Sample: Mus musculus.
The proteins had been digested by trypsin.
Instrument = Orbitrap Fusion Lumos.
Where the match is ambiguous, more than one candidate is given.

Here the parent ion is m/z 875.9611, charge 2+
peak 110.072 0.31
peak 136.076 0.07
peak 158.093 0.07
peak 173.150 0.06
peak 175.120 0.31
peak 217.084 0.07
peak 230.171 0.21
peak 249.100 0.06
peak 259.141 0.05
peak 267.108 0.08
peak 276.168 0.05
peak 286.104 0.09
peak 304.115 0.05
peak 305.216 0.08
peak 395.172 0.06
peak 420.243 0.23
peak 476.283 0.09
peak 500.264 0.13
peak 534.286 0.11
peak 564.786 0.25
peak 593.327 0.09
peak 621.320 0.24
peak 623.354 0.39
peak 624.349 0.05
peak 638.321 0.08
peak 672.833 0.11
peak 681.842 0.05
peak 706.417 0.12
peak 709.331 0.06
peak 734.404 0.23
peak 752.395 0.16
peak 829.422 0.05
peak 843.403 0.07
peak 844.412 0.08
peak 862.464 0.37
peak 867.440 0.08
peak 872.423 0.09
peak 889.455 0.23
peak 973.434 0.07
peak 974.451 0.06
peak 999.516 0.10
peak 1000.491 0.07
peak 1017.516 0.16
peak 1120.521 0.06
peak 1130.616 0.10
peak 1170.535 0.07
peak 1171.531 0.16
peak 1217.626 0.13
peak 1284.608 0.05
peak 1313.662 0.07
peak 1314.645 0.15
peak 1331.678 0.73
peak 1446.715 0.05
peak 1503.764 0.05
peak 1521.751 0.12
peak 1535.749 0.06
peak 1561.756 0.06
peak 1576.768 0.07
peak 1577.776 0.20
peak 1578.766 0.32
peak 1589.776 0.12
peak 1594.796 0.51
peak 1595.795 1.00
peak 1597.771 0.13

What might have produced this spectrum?
(+304.21)-DNSIQHEFSLTR (0.99)

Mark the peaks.
1331.678 [y11], 623.354 [y5], 862.464 [b5], 110.072 [immonium H], 175.120 [y1], 564.786 [b7^2+], 621.320 [b3], 734.404 [b4], 420.243 [b1], 889.455 [y7], 752.395 [y6], 1017.516 [y8], 1314.645 [y11-NH3], 500.264 [b6^2+], 1217.626 [y10], 534.286 [b2], 672.833 [b9-H2O^2+], 999.516 [b6], 872.423 [y7-NH3], 476.283 [y4], 593.327 [a3], 267.108 [internal-HE], 638.321 [b8^2+], 305.216 [tag ion], 867.440 [p-NH3^2+], 1000.491 [y8-NH3], 1313.662 [y11-H2O], 158.093 [y1-NH3], 395.172 [internal-QHE], 249.100 [internal-HE-H2O], 259.141 [y2-NH3], 276.168 [y2], 681.842 [b9^2+]

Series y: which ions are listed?
y1, y2, y4, y5, y6, y7, y8, y10 and y11.

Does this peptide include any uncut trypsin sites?
Count: 0.

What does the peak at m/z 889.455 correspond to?
The identity of the m/z 889.455 peak is y7: the last 7 residues (HEFSLTR), charge 1+.